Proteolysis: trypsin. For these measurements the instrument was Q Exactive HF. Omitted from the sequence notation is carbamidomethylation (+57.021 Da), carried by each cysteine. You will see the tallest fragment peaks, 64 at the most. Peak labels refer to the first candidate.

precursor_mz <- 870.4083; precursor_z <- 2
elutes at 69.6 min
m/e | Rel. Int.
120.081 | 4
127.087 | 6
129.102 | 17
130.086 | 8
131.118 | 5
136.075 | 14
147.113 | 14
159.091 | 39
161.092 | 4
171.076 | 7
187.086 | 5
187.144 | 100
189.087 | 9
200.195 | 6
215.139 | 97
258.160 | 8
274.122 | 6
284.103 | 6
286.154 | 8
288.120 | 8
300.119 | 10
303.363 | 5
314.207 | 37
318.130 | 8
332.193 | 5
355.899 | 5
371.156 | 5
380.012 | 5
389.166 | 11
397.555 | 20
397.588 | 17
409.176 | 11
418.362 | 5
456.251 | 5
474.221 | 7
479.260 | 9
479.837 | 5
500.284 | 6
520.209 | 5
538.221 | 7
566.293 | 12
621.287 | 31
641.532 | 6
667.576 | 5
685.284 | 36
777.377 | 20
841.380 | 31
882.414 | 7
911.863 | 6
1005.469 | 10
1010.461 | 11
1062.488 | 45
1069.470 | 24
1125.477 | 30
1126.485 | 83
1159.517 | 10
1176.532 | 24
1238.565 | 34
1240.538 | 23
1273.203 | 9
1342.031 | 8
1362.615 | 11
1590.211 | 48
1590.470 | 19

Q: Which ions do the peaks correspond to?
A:
147.113: y1 +K
409.176: y3 +M[Oxidation]D
538.221: y4 +E
685.284: y5 +F
841.380: y7 +GV
1069.470: y9 +PM
1126.485: y10 +G
1240.538: y11 +N
215.139: b2 +TI
314.207: b3 +V
500.284: b4 +W
129.102: y1-H2O
130.086: y1-NH3
474.221: y4-CH4SO
520.209: y4-H2O
621.287: y5-CH4SO
777.377: y7-CH4SO
1005.469: y9-CH4SO
1062.488: y10-CH4SO
1176.532: y11-CH4SO
1362.615: y12-CH4SO
882.414: b8-NH3
187.144: a2
258.160: internal VW-CO
286.154: internal VW
120.081: immonium F
159.091: immonium W

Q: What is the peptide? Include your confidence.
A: TIVWNGPMGVFEM[Oxidation]DK
Conf.: confident
Other possibilities: nothing close

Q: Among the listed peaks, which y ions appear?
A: y1, y3, y4, y5, y7, y9, y10 and y11.

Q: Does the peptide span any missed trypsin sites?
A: No missed sites.